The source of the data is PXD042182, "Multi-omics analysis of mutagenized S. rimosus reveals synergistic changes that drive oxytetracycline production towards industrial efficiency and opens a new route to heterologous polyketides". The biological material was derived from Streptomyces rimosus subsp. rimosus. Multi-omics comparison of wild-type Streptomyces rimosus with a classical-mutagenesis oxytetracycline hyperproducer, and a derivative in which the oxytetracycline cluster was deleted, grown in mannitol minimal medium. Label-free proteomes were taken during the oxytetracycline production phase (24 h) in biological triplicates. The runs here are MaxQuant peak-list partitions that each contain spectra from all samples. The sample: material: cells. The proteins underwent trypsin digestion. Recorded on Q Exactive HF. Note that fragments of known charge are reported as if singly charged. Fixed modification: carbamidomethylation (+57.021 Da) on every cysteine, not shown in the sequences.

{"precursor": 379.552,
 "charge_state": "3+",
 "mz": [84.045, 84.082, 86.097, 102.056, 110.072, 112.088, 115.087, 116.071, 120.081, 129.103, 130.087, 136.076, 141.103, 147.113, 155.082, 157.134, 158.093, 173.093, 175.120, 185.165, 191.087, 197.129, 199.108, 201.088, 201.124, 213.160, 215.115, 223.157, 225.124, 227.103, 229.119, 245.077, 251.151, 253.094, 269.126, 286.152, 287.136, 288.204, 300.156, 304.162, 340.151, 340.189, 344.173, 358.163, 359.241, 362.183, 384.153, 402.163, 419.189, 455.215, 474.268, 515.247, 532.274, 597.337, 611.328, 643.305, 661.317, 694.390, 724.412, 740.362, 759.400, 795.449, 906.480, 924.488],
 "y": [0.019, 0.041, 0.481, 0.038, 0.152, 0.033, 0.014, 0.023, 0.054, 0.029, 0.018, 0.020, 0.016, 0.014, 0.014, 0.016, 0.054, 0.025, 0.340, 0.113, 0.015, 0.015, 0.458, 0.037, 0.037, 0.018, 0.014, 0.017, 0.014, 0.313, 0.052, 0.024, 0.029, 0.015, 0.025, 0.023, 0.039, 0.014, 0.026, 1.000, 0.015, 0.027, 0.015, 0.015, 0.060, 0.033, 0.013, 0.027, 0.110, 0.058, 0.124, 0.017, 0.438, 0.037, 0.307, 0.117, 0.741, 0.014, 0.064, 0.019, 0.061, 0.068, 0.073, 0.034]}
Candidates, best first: {"LVEALHDALR": "99%"}
PTMs: none
Chemical formula: C50H85N15O15
Monoisotopic mass: 1135.6350 Da
Explained intensity: 33%
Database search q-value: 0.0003
Protein: DUF1876 domain-containing protein (SRIMR7_18585, A0ABY3Z264)
Species: Streptomyces rimosus
Observed mass: 1135.634 Da
Assigned peaks:
175.120 → y1
288.204 → y2
359.241 → y3
474.268 → y4
611.328 → y5
724.412 → y6
795.449 → y7
924.488 → y8
213.160 → b2
158.093 → y1-NH3
906.480 → y8-H2O
185.165 → a2
300.156 → internal VEA
84.045 → immonium E-H2O
86.097 → immonium L/I
102.056 → immonium E
110.072 → immonium H
112.088 → immonium R-NH3